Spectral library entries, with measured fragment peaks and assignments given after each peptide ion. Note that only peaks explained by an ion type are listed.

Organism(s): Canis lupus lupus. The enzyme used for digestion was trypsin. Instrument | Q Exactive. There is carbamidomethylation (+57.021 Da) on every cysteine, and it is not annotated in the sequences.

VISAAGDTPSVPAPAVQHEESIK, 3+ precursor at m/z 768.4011
<peaks>
(159.076,7%) SA internal,
(167.081,8%) PS-H2O internal,
(169.097,6%) PA internal,
(185.092,7%) PS internal,
(185.164,35%) a2,
(201.122,3%) IS internal,
(213.159,19%) b2,
(217.081,3%) DT internal,
(230.113,7%) SAA internal,
(244.091,5%) AGD internal,
(266.149,10%) PAP internal,
(274.102,4%) GDT internal,
(282.180,8%) b3-H2O,
(284.159,6%) PSV internal,
(300.190,8%) b3,
(337.186,3%) PAPA internal,
(343.196,4%) ISAA internal,
(345.139,5%) AGDT internal,
(353.217,9%) b4-H2O,
(371.229,3%) b4,
(442.264,3%) b5,
(569.297,30%) y10++,
(605.312,4%) y5,
(653.342,31%) y12++,
(702.877,5%) y13++,
(715.359,4%) b8,
(742.370,8%) y6,
(794.917,19%) y15++,
(845.440,4%) y16++,
(853.410,3%) y7-NH3,
(870.429,8%) y7,
(931.462,3%) y18++,
(966.986,3%) y19++,
(969.497,5%) y8,
(1040.534,3%) y9,
(1046.020,4%) y21++,
(1137.586,34%) y10,
(1208.620,6%) y11,
(1287.670,3%) y12-H2O,
(1288.652,3%) y12-NH3,
(1305.676,100%) y12,
(1404.736,3%) y13,
(1491.777,3%) y14,
(1588.826,10%) y15
</peaks>
Chance of being right: 99%

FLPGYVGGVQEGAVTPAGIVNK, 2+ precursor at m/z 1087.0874
<peaks>
(155.081,12%) PG internal,
(226.117,11%) PAG internal,
(233.164,16%) a2,
(244.129,4%) y2-NH3,
(261.155,25%) b2,
(318.144,47%) PGY internal,
(339.200,6%) PAGI internal,
(360.221,24%) y3,
(417.211,26%) PGYV internal,
(438.267,6%) PAGIV internal,
(473.309,4%) y4,
(530.327,12%) y5,
(531.256,7%) PGYVGG internal,
(550.302,6%) a5,
(578.297,9%) b5,
(649.371,8%) a6,
(677.363,6%) b6,
(681.392,9%) y7-NH3,
(698.418,78%) y7,
(799.470,39%) y8,
(898.533,14%) y9,
(948.498,9%) y20-NH3++,
(957.007,100%) y20++,
(969.580,8%) y10,
(1026.591,30%) y11,
(1155.624,15%) y12,
(1266.669,16%) y13-NH3,
(1283.695,29%) y13,
(1439.778,14%) y15,
(1479.783,6%) y16-NH3,
(1496.807,61%) y16,
(1595.863,19%) y17,
(1913.023,8%) b20
</peaks>
Chance of being right: 99%

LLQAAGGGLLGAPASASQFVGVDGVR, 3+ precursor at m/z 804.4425
<peaks>
(169.097,34%) AP internal,
(175.119,31%) y1,
(199.181,18%) a2,
(216.098,18%) SQ internal,
(227.174,23%) b2,
(238.119,26%) PAS-H2O internal,
(242.148,19%) LQ internal,
(256.128,21%) PAS internal,
(327.166,13%) APAS internal,
(331.207,70%) y3,
(355.233,29%) b3,
(426.274,14%) b4,
(446.237,50%) y4,
(542.259,17%) PASASQ internal,
(545.297,14%) y5,
(554.325,11%) b6,
(602.328,100%) y6,
(668.370,32%) b8,
(686.839,14%) y14-NH3++,
(695.357,42%) y14++,
(701.395,72%) y7,
(781.455,31%) b9,
(848.460,100%) y8,
(894.545,14%) b10,
(951.557,19%) b11,
(976.516,36%) y9,
(1004.571,16%) b12-H2O,
(1022.600,52%) b12,
(1063.553,83%) y10,
(1134.579,23%) y11,
(1221.612,37%) y12,
(1292.650,21%) y13,
(1389.709,90%) y14
</peaks>
Chance of being right: 99%

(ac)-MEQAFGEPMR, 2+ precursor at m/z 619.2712
<peaks>
(101.071,23%) immonium Q,
(102.055,42%) immonium E,
(104.052,14%) immonium M,
(120.080,46%) immonium F,
(146.062,29%) a1,
(174.057,34%) b1,
(175.118,27%) y1,
(187.071,6%) GE internal,
(200.101,6%) QA internal,
(219.112,13%) AF internal,
(240.097,43%) EQ-H2O internal,
(258.107,44%) EQ internal,
(284.122,8%) GEP internal,
(303.100,27%) b2,
(386.183,21%) y3-NH3,
(403.211,73%) y3,
(431.156,32%) b3,
(459.214,12%) y8-H2O++,
(502.196,32%) b4,
(532.251,10%) y4,
(589.272,84%) y5,
(736.341,100%) y6,
(807.378,80%) y7,
(918.406,11%) y8-NH3,
(935.440,22%) y8,
(1064.477,11%) y9
</peaks>
Chance of being right: 99%